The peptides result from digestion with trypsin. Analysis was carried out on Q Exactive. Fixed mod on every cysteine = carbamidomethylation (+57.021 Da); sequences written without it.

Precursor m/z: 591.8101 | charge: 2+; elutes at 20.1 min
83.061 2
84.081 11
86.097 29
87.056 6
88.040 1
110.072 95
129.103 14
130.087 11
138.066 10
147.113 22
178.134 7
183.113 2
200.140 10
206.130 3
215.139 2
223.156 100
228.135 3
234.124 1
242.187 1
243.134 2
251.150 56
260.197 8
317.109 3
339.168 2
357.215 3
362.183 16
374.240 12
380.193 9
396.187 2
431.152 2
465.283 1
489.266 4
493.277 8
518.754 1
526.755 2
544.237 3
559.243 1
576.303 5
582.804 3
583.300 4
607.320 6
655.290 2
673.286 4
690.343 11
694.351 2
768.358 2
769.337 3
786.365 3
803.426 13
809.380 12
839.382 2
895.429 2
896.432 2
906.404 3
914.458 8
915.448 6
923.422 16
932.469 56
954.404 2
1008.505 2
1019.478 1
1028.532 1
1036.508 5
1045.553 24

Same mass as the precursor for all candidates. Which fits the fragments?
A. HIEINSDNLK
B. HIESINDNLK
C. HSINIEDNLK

Choice A, HIEINSDNLK. Ion matches (b and y): 18 for A, 14 for B and 10 for C.

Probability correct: 0.99
Peak annotations: 147.113: y1, 260.197: y2, 374.240: y3, 489.266: y4, 576.303: y5, 690.343: y6, 803.426: y7, 932.469: y8, 1045.553: y9, 251.150: b2, 380.193: b3, 493.277: b4, 607.320: b5, 694.351: b6, 809.380: b7, 923.422: b8, 1036.508: b9, 518.754: b9²⁺, 129.103: y1-H2O, 130.087: y1-NH3, 242.187: y2-H2O, 357.215: y3-NH3, 914.458: y8-H2O, 915.448: y8-NH3, 1028.532: y9-NH3, 362.183: b3-H2O, 339.168: b6-NH3²⁺, 396.187: b7-H2O²⁺, 906.404: b8-NH3, 1019.478: b9-NH3, 223.156: a2, 465.283: a4, 895.429: a8, 1008.505: a9, 582.804: precursor-H2O²⁺, 583.300: precursor-NH3²⁺, 200.140: int IN-CO, 215.139: int IE-CO, 228.135: int IN, 243.134: int IE, 317.109: int NSD, 431.152: int NSDN, 84.081: imm. K-NH3, 86.097: imm. L/I, 87.056: imm. N, 88.040: imm. D, 110.072: imm. H, 896.432: a8 iso1